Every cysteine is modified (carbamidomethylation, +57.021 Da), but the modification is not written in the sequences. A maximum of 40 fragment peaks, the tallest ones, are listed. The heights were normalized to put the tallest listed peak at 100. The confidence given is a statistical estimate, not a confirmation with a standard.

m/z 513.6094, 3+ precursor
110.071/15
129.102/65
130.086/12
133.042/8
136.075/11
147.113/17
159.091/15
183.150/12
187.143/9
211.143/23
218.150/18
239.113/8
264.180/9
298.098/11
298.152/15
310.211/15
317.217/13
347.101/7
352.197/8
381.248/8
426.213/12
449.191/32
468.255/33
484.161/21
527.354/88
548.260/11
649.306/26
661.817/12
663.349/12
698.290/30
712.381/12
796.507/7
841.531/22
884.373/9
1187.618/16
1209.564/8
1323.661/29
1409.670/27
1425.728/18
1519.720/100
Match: LTHCADWKPLVAK
Chance of being right: 99%
Precursor error: -0.7 ppm | Intensity explained: 52% | Backbone bonds with an ion: 8 of 12 | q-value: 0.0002 | Order not fixed by the main ion series: T2-H3, C4-D6, P9-L10
Peak labels:
110.071/15 imm H
129.102/65 y1-H2O
130.086/12 y1-NH3
133.042/8 imm C(cam)
136.075/11 ?
147.113/17 y1
159.091/15 imm W
183.150/12 ?
187.143/9 a2
211.143/23 ?
218.150/18 y2
239.113/8 ?
264.180/9 y5^2
298.098/11 ?
298.152/15 ?
310.211/15 int. PLV
317.217/13 y3
347.101/7 int. CAD
352.197/8 b3
381.248/8 int. PLVA
426.213/12 ?
449.191/32 ?
468.255/33 ?
484.161/21 int. HCAD
527.354/88 y5
548.260/11 ?
649.306/26 ?
661.817/12 ?
663.349/12 ?
698.290/30 b6
712.381/12 ?
796.507/7 ?
841.531/22 y7
884.373/9 b7
1187.618/16 y10
1209.564/8 ?
1323.661/29 ?
1409.670/27 ?
1425.728/18 y12
1519.720/100 ?
Probably mixed in: QSLRPFCTVCNR (3+, m/z 513.25): y3 = 449.19; y4 = 548.26; y5 = 649.31; y9 = 1209.56; y11 = 1409.67

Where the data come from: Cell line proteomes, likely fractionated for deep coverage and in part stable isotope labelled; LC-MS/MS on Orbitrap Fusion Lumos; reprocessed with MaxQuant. Enzyme used for proteolysis: trypsin. The experiment used Orbitrap Fusion Lumos as its mass spectrometer.